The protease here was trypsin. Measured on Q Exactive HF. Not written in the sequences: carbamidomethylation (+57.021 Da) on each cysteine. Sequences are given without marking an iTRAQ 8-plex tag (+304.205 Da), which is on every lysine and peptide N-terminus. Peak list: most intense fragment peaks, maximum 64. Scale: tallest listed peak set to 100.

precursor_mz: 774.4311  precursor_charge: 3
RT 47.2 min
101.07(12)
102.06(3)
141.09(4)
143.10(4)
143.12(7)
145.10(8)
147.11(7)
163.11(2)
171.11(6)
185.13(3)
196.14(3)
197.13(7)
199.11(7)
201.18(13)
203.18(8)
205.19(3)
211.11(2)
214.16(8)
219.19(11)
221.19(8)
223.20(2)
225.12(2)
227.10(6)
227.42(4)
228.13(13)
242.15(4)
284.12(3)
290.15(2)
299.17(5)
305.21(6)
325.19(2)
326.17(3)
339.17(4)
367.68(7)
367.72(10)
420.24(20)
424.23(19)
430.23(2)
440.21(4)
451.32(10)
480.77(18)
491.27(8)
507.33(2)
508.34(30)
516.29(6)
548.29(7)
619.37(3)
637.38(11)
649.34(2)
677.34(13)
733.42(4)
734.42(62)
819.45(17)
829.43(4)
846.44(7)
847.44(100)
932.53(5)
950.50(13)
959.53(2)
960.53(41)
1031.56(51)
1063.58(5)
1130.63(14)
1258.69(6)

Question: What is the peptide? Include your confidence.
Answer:
1. DAGEGLLAVQITDPEGK | almost certain, 99%

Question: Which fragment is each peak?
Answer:
| m/z | ion |
|---|---|
| 451.32 | y1 |
| 508.34 | y2 |
| 637.38 | y3 |
| 367.72 | y4^2+ |
| 950.50 | y6 |
| 1063.58 | y7 |
| 420.24 | b1 |
| 491.27 | b2 |
| 548.29 | b3 |
| 677.34 | b4 |
| 847.44 | b6 |
| 960.53 | b7 |
| 1031.56 | b8 |
| 1130.63 | b9 |
| 1258.69 | b10 |
| 619.37 | y3-18 |
| 829.43 | b6-18 |
| 649.34 | a4 |
| 819.45 | a6 |
| 932.53 | a7 |
| 143.12 | GL-28 internal |
| 171.11 | GL internal |
| 185.13 | LA internal |
| 199.11 | PE-28 internal |
| 214.16 | QI-28 internal |
| 227.10 | PE internal |
| 228.13 | VQ internal |
| 242.15 | QI internal |
| 284.12 | PEG internal |
| 299.17 | AVQ internal |
| 101.07 | imm. Q |
| 102.06 | imm. E |

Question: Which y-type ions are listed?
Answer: y1, y2, y3, y4, y6 and y7.

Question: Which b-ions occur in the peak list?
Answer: b1, b2, b3, b4, b6, b7, b8, b9 and b10.